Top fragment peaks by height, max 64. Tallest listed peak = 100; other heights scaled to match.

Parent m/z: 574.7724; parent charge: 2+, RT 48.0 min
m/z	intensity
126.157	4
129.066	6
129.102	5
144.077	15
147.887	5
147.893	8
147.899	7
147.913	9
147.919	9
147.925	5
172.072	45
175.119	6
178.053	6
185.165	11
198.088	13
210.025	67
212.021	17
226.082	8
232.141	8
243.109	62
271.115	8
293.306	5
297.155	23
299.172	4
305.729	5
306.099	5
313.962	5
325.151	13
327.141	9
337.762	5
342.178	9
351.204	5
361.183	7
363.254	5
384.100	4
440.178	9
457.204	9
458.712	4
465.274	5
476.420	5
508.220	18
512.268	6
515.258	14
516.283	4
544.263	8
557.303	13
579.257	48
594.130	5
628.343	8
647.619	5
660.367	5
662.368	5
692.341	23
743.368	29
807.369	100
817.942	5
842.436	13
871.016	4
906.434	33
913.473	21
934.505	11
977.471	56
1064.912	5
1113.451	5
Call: (carb)-QAVDLAM(ox)EGR [85%]; or none of these [15%]
Chemical formula: C45H77N15O18S
Calculated monoisotopic mass: 1147.5292 Da
Mass error: +0.9 ppm
Backbone bonds with an ion: 9 of 9
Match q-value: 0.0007
Source protein: TPR domain protein (cbdbA1729, A0A916NWA1)
Residues: 18-27
Taxon: Dehalococcoides mccartyi
Observed mass: 1147.530 Da
Order taken from the database: none
Ion assignments: 144.077 (a(1)+), 172.072 (b(1)+), 175.119 (y(1)+), 226.082 (b(2)-NH3+), 232.141 (y(2)+), 243.109 (b(2)+), 325.151 (b(3)-NH3+), 342.178 (b(3)+), 361.183 (y(3)+), 440.178 (b(4)-NH3+), 457.204 (b(4)+), 508.220 (y(4)+), 515.258 (y(5)-CH4SO+), 579.257 (y(5)+), 628.343 (y(6)-CH4SO+), 692.341 (y(6)+), 743.368 (y(7)-CH4SO+), 807.369 (y(7)+), 842.436 (y(8)-CH4SO+), 906.434 (y(8)+), 913.473 (y(9)-CH4SO+), 977.471 (y(9)+)

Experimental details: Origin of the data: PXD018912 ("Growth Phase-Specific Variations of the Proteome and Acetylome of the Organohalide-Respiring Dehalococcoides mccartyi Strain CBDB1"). This one is from Dehalococcoides mccartyi CBDB1. Protease for the digest: trypsin.